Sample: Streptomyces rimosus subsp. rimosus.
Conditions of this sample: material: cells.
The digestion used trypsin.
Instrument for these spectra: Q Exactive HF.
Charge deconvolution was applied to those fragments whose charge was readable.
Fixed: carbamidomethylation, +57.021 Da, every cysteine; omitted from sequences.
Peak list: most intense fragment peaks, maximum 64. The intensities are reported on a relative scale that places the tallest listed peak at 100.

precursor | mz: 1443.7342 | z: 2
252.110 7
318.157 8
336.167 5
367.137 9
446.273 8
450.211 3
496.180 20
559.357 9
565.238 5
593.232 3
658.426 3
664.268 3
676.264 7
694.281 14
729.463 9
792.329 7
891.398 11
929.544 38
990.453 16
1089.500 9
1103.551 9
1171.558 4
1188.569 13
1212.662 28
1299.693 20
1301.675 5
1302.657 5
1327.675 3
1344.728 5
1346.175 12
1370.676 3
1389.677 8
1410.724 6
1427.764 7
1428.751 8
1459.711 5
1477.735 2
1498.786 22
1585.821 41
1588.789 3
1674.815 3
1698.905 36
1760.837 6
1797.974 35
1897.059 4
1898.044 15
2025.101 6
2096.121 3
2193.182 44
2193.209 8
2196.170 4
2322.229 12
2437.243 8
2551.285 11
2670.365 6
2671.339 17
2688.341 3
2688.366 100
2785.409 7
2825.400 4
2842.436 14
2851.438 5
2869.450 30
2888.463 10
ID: TPHNDEPAQVVLSAQSPADAEAVLGTLR, 0.99
Modified residues: none; Formula: C123H200N36O44; Cleavages seen: 20 of 27; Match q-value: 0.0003; From protein: Uncharacterized protein (SRIMR7_36850, A0ABY3ZC72); Location: 4-31; Taxon: Streptomyces rimosus; Neutral mass: 2885.454 Da; Stretches of unproven order: Q9-V10, P17-D19, A20-E21, G25-R28
Ion assignments: 2688.366 [y26], 2193.182 [y22], 1585.821 [y16], 929.544 [y9], 1698.905 [y17], 1797.974 [y18], 1212.662 [y12], 1498.786 [y15], 496.180 [int. HNDE], 1299.693 [y13], 2671.339 [y26-NH3], 694.281 [b6], 1188.569 [b11], 2322.229 [y23], 2551.285 [y25], 729.463 [y7], 1089.500 [b10], 559.357 [y5], 367.137 [int. HND], 446.273 [y4], 2437.243 [y24], 318.157 [b3-H2O], 2785.409 [y27], 252.110 [int. HN], 1427.764 [y14], 676.264 [b6-H2O], 2025.101 [y20], 2670.365 [y26-H2O], 1410.724 [y14-NH3], 336.167 [b3], 565.238 [b5], 1459.711 [b14], 2096.121 [y21], 593.232 [int. PHNDE], 1674.815 [b16], 658.426 [y6], 1370.676 [b13-H2O], 450.211 [b4]